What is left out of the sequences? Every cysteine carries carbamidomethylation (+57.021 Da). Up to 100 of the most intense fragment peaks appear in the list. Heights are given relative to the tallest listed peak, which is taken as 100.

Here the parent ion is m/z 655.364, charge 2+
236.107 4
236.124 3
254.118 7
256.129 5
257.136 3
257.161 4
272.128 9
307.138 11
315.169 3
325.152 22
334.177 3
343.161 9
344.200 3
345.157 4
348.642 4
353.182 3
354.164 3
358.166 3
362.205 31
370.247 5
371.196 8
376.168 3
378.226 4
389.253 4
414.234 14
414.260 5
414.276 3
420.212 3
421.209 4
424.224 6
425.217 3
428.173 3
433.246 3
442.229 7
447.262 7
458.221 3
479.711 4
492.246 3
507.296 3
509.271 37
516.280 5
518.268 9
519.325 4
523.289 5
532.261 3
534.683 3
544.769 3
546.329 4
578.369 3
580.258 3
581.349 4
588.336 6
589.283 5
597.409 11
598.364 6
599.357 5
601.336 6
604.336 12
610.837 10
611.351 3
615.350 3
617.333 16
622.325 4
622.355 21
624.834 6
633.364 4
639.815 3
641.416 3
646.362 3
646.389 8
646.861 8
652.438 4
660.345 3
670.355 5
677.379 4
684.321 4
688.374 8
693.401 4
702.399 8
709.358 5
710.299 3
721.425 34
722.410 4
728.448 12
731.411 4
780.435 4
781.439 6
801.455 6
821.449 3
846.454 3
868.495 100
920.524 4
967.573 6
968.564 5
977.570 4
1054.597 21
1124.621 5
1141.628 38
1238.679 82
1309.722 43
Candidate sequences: {"APSSVFVLFSQK": "99%"}
Modified residues: none
Explained intensity: 65%
Cleavages seen: 9 of 11
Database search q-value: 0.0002
Neutral mass: 1308.713 Da
Fragment ions:
y3: 362.205
y4: 509.271
y5: 622.355
y6: 721.425
y7: 868.495
y8: 967.573
y9: 1054.597
y10: 1141.628
y11: 1238.679
b3: 256.129
b4: 343.161
b5: 442.229
b7: 688.374
b8: 801.455
y2-18: 257.161
y4-17: 492.246
y5-18: 604.336
y11-18^2: 610.837
b4-18: 325.152
b5-18: 424.224
b7-18: 670.355
a4: 315.169
a5: 414.234
precursor-18^2: 646.362
precursor: 1309.722
internal-SVF: 334.177
internal-PSSV: 371.196
internal-SSVF: 421.209
internal-SVFV: 433.246
internal-VLFS: 447.262
internal-FVLF: 507.296
internal-PSSVFV: 617.333

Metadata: Digested with trypsin. Instrument used: timsTOF Pro.